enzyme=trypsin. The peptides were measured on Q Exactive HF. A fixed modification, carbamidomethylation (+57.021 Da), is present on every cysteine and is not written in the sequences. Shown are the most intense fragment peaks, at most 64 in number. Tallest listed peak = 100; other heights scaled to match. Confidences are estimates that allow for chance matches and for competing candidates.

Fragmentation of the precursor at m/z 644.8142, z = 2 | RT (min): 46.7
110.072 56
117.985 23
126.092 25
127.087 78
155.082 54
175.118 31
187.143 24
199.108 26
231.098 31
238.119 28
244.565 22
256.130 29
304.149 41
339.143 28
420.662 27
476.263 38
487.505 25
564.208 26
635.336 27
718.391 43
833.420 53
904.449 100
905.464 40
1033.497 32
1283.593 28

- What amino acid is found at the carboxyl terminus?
  Arginine, R.

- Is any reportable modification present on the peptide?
  Yes. Modification list: acetylation on K10.

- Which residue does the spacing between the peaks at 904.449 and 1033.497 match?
  Delta = 129.048; match: glutamate (E) (residue mass 129.043).

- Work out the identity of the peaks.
  y1 +R (175.12), y3 +MK(+42.01) (476.26), y5 +EL (718.39), y6 +D (833.42), y7 +A (904.45), y8 +E (1033.50), b2 +GP (155.08), b3 +T (256.13), b3-18 (238.12), a2 (127.09), PT internal (199.11), TE internal (231.10), K(ac)-17 immonium (126.09)

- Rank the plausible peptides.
  1. GPTEADELMK(+42.01)R [confident]

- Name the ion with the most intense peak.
  The ion observed at m/z 904.449 is y7. It represents the last 7 residues (ADELMKR), charge 1+.

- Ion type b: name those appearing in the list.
  b2 and b3.

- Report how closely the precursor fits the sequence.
  The theoretical m/z is 644.8137, which gives an error of +0.7 ppm.